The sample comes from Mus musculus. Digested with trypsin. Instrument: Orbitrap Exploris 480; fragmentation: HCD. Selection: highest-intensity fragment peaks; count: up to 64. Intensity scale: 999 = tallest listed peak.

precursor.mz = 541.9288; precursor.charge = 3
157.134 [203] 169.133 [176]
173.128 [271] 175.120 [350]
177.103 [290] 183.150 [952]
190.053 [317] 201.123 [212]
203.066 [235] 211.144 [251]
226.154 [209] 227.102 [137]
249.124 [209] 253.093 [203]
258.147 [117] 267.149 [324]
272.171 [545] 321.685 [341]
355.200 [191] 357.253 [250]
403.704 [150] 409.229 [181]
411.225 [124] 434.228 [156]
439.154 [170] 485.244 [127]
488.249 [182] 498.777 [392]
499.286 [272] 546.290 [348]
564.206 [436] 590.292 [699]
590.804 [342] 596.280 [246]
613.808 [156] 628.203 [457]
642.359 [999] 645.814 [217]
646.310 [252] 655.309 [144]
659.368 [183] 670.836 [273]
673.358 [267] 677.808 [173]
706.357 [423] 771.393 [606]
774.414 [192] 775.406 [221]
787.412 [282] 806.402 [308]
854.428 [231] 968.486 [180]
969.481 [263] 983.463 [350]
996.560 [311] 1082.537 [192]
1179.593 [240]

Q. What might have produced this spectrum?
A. LSDEPVEAKEDYTK
Confidence: very strong

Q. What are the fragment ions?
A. 411.225 = y3 +YTK; 854.428 = y7; 983.463 = y8 +E; 1082.537 = y9 +V; 1179.593 = y10 +P; 590.292 = y10 2+; 201.123 = b2 +LS; 969.481 = b9; 485.244 = b9 2+; 645.814 = y11-H2O 2+; 646.310 = y11-NH3 2+; 173.128 = a2

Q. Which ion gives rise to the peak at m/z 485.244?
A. Peak m/z 485.244 -> b9 2+: the first 9 residues (LSDEPVEAK), charge 2+.

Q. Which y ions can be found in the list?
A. y3, y7, y8, y9 and y10.

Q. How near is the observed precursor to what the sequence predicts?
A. The error is -1.8 ppm relative to the theoretical m/z of 541.9298.